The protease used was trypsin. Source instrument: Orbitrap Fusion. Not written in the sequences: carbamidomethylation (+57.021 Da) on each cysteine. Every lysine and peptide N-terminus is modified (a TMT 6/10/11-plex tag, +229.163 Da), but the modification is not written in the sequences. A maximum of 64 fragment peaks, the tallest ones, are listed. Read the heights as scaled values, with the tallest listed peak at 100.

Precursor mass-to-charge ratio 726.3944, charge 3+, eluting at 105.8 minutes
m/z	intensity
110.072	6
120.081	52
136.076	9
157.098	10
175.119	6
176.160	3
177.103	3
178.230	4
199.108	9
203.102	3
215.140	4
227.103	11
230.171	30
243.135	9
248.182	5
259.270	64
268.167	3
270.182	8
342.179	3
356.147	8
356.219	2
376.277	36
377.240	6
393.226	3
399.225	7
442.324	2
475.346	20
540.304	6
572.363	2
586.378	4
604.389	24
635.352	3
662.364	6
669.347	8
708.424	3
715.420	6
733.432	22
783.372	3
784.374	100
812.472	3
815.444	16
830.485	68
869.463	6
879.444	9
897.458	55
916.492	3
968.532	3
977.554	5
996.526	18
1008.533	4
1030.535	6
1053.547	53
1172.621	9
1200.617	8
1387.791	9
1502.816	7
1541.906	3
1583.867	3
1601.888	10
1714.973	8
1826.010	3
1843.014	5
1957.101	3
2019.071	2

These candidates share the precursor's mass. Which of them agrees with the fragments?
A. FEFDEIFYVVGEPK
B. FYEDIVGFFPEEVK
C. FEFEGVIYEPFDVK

Choose B, FYEDIVGFFPEEVK. Matched b and y ions: 2 for A, 14 for B and 3 for C.

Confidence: secure, 99%
Labelled peaks:
| m/z | ion |
|---|---|
| 120.081 | imm(F) |
| 136.076 | imm(Y) |
| 157.098 | internal VG |
| 199.108 | internal PE-CO |
| 227.103 | internal PE |
| 230.171 | tag ion |
| 270.182 | internal IVG |
| 356.147 | internal PEE |
| 376.277 | y1 |
| 377.240 | b1 |
| 475.346 | y2 |
| 540.304 | b2 |
| 586.378 | y3-H2O |
| 604.389 | y3 |
| 669.347 | b3 |
| 715.420 | y4-H2O |
| 733.432 | y4 |
| 784.374 | b4 |
| 812.472 | y5-H2O |
| 830.485 | y5 |
| 869.463 | a5 |
| 879.444 | b5-H2O |
| 897.458 | b5 |
| 968.532 | a6 |
| 977.554 | y6 |
| 996.526 | b6 |
| 1053.547 | b7 |
| 1172.621 | a8 |
| 1200.617 | b8 |